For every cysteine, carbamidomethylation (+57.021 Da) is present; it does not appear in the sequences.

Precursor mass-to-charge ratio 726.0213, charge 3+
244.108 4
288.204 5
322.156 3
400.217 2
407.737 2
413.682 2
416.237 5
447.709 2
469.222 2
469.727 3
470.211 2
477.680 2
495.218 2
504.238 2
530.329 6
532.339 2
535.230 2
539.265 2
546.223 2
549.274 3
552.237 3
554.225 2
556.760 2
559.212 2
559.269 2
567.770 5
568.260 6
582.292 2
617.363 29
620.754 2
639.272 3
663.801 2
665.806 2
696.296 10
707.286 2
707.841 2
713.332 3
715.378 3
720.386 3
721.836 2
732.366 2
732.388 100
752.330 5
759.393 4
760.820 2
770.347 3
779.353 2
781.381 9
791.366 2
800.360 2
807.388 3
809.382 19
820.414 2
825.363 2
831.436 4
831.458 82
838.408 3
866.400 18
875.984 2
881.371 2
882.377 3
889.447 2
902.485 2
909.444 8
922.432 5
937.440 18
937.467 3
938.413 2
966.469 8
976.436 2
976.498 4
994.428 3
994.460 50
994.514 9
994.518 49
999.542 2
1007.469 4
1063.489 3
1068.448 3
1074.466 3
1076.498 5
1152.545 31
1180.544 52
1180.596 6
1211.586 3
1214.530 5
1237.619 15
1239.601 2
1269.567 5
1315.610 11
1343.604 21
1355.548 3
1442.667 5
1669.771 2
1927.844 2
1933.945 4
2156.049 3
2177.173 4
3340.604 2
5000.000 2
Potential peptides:
* IEHDGAGMGAGWYVDSIEIR [probable, 90%]
Modifications: none
Theoretical neutral mass: 2175.0055 Da
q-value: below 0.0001
Observed mass: 2175.042 Da
Assigned peaks: int. GW = 244.108, y2 = 288.204, y3-NH3 = 400.217, y7 2+ = 416.237, b10 2+ = 470.211, b4 = 495.218, y4 = 530.329, b5 = 552.237, y9-NH3 2+ = 582.292, y5 = 617.363, y6 = 732.388, y7 = 831.458, y8-H2O = 976.498, y8 = 994.518, y9 = 1180.596, y10 = 1237.619

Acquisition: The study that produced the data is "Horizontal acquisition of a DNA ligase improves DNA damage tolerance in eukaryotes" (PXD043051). Taxonomy: Adineta vaga. The sample: material: whole animal soluble protein extract. The sample was digested using trypsin. Mass spectrometer: timsTOF Pro.